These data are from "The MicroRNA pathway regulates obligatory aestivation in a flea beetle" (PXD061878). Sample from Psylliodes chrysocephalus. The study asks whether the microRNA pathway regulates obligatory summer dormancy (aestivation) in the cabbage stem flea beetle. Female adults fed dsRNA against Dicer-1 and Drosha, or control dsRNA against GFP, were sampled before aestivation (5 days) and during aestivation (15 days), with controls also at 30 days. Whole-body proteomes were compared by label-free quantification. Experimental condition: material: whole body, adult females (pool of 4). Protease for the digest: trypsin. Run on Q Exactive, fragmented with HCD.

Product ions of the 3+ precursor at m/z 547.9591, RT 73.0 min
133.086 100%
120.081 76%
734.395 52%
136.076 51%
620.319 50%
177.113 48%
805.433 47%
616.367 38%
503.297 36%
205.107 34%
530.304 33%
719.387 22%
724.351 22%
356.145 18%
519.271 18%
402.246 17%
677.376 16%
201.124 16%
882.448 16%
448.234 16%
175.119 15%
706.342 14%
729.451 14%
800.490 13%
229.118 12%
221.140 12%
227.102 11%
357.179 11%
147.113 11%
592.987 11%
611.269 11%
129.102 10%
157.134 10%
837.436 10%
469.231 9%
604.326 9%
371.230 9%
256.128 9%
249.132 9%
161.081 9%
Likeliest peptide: GPTPEEILAGFQNLR
Est. probability: 99%
Not ruled out: n/a
Elemental formula: C73H116N20O23 | Precursor error: +2.0 ppm | Organism: Psylliodes chrysocephalus | Measured neutral mass: 1640.855 Da
Assigned peaks:
133.086 100% [?]
120.081 76% [imm F]
734.395 52% [y6]
136.076 51% [?]
620.319 50% [?]
177.113 48% [?]
805.433 47% [y7]
616.367 38% [?]
503.297 36% [?]
205.107 34% [?]
530.304 33% [y4]
719.387 22% [?]
724.351 22% [b7]
356.145 18% [int(PEE)]
519.271 18% [?]
402.246 17% [y3]
677.376 16% [y5]
201.124 16% [?]
882.448 16% [?]
448.234 16% [?]
175.119 15% [y1]
706.342 14% [b7-H2O]
729.451 14% [?]
800.490 13% [?]
229.118 12% [?]
221.140 12% [?]
227.102 11% [?]
357.179 11% [?]
147.113 11% [?]
592.987 11% [?]
611.269 11% [b6]
129.102 10% [?]
157.134 10% [?]
837.436 10% [b8]
469.231 9% [int(PEEI)]
604.326 9% [?]
371.230 9% [?]
256.128 9% [b3]
249.132 9% [?]
161.081 9% [?]